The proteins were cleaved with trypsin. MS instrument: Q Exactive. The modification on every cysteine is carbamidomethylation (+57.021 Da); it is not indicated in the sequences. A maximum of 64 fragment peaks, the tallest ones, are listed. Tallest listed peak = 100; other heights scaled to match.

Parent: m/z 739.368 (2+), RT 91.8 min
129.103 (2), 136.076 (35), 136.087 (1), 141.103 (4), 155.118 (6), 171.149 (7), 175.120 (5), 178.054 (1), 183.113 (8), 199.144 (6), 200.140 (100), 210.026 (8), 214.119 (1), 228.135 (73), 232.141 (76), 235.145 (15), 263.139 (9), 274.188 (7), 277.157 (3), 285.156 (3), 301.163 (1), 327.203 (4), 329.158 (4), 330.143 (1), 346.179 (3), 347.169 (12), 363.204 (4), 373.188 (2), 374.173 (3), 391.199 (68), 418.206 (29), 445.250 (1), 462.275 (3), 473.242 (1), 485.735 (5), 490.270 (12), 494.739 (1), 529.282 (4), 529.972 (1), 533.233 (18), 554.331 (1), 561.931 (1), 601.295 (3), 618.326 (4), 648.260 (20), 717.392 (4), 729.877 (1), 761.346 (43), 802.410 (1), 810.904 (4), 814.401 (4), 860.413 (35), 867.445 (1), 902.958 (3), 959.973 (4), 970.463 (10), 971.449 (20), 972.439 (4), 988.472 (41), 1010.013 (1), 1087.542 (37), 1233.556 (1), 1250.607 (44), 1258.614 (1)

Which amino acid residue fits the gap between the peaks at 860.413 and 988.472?
The step is 128.059; glutamine (Q) has residue mass 128.059 and matches it.

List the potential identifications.
NIYVQVIDDAN(deam)GR
Certainty: 99%

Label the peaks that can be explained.
| m/z | ion |
|---|---|
| 136.076 | Y immonium |
| 175.120 | y1 |
| 200.140 | a2 |
| 228.135 | b2 |
| 232.141 | y2 |
| 235.145 | internal YV-CO |
| 263.139 | internal YV |
| 277.157 | internal IY |
| 327.203 | internal VQV |
| 329.158 | y3-H2O |
| 330.143 | y3-NH3 |
| 347.169 | y3 |
| 363.204 | a3 |
| 373.188 | b3-H2O |
| 374.173 | b3-NH3 |
| 391.199 | b3 |
| 418.206 | y4 |
| 462.275 | a4 |
| 473.242 | b4-NH3 |
| 485.735 | y9-H2O^2 |
| 490.270 | b4 |
| 494.739 | y9^2 |
| 533.233 | y5 |
| 601.295 | b5-NH3 |
| 618.326 | b5 |
| 648.260 | y6 |
| 717.392 | b6 |
| 761.346 | y7 |
| 860.413 | y8 |
| 970.463 | y9-H2O |
| 971.449 | y9-NH3 |
| 988.472 | y9 |
| 1087.542 | y10 |
| 1250.607 | y11 |

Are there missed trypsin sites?
No, none.

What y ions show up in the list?
y1, y2, y3, y4, y5, y6, y7, y8, y9, y10 and y11.